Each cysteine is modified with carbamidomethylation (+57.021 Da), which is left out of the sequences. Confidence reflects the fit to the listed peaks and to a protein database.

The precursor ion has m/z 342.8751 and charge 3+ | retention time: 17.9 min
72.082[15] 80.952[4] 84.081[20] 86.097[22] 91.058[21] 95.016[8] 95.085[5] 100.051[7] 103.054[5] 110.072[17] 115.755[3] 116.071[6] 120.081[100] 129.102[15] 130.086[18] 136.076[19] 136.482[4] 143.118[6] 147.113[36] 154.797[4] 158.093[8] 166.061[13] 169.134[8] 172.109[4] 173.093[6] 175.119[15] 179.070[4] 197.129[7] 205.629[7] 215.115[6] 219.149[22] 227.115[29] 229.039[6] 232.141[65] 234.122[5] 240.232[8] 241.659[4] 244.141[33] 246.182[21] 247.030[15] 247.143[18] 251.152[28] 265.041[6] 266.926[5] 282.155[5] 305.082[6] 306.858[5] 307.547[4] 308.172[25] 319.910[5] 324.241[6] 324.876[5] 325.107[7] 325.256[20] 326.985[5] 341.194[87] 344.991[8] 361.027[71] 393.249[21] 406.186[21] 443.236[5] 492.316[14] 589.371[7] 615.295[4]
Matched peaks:
ion	m/z
y(1)+	147.113
y(2)+	246.182
y(3)+	393.249
y(3)++	197.129
y(4)+	492.316
y(5)+	589.371
b(2)+	244.141
b(3)+	341.194
y(1)-H2O+	129.102
y(1)-NH3+	130.086
b(2)-NH3+	227.115
immonium V	72.082
immonium K-NH3	84.081
immonium F	120.081
Proposed sequence: SRPPPVFVK
Est. probability: 0.99
PTMs: none | Chemical formula: C49H79N13O11 | Calculated mass: 1025.6022 Da | Precursor error: +1.2 ppm | Share of listed intensity explained: 42% | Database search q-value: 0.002 | Source protein: acetylornithine transaminase (SMACR_04149, A0A8S8ZNZ3) | Species: Sordaria macrospora | Precursor neutral mass: 1025.603 Da | Residues whose order the peaks leave open: S1-R2

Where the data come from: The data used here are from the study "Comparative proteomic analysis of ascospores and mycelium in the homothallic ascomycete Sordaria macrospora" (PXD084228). Source organism: Sordaria macrospora. Experimental condition: genotype: wild type; medium: SWG medium. The enzyme used for digestion was trypsin. Instrument: Q Exactive HF; fragmentation: HCD.